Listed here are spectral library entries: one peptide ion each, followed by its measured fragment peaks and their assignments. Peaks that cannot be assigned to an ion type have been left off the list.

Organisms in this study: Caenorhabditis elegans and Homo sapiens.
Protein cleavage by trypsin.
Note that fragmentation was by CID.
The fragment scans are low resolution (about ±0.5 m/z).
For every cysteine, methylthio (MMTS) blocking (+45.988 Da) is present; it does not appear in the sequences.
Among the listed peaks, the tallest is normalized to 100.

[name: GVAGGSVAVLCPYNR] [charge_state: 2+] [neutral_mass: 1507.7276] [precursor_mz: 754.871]
        Mass       Height          ion
      411.01            4      b6-H2O+
      510.21           11      b7-H2O+
      528.16           12          b7+
      549.17           47          y4+
      550.09           13      y4+ 13C
      581.22           11      b8-H2O+
      599.06           13          b8+
      600.25            4      b8+ 13C
      680.18           13 y5-H2O+ or b9-H2O+
      698.26          100   y5+ or b9+
      793.28           16 y6-H2O+ or b10-H2O+
      811.28           75  y6+ or b10+
      960.31           14         b11+
      981.45           31          y8+
      982.40           14      y8+ 13C
     1080.50            8          y9+
Confidence: firm, 99%

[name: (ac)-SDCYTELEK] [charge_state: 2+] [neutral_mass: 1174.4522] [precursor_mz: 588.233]
        Mass       Height          ion
      227.06            4      b2-H2O+
      365.98            4          a3+
      394.01            9          b3+
      518.18            9          y4+
      523.72           28         y8++
      539.17           18      b4-H2O+
      556.94           27          b4+
      558.09            4      b4+ 13C
      579.24          100 parent-H2O++
      619.20           27          y5+
      620.32            4      y5+ 13C
      658.16            6          b5+
      769.07            3      b6-H2O+
      782.38           19          y6+
      783.29            9      y6+ 13C
      787.16            4          b6+
     1046.30            4          y8+
Confidence: firm, 99%

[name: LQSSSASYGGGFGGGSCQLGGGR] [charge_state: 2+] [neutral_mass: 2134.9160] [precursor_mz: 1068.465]
        Mass       Height          ion
      346.09           24          y4+
      459.15           22          y5+
      736.07           18          y7+
      823.24           16          y8+
      824.25           14          b8+
      937.29           33         y10+
      938.16           10     y10+ 13C
      948.03           33        y21++
      994.34           61         y11+
     1012.04           12        y22++
     1141.43           18         y12+
     1198.42           12         y13+
     1237.45           26     y14-H2O+
     1238.32           71 y14-NH3+ or b14-H2O+
     1255.30           26         y14+
     1256.29           20     y14+ 13C
     1312.40          100         y15+
     1313.33           42     y15+ 13C
     1475.55           39         y16+
     1562.53           31         y17+
     1563.51           16     y17+ 13C
Confidence: firm, 99%

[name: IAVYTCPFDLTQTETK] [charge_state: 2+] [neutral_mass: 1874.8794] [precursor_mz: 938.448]
        Mass       Height          ion
      478.12           11          y4+
      530.22            6      b5-H2O+
      606.25            7          y5+
      679.26           16      b6-H2O+
      680.28            5  b6-H2O+ 13C
      697.18           19          b6+
      766.19            5          a7+
      796.79           25        y13++
      820.34            8          y7+
      846.44           34        y14++
      929.48           25 parent-H2O++
     1179.53          100         y10+
     1180.55           44     y10+ 13C
     1328.43           48         y11+
     1329.43           30     y11+ 13C
     1398.56            6         b12+
     1429.53           28         y12+
     1430.56           25     y12+ 13C
     1574.52            6     y13-H2O+
     1592.65           14         y13+
     1593.50            7     y13+ 13C
Confidence: firm, 99%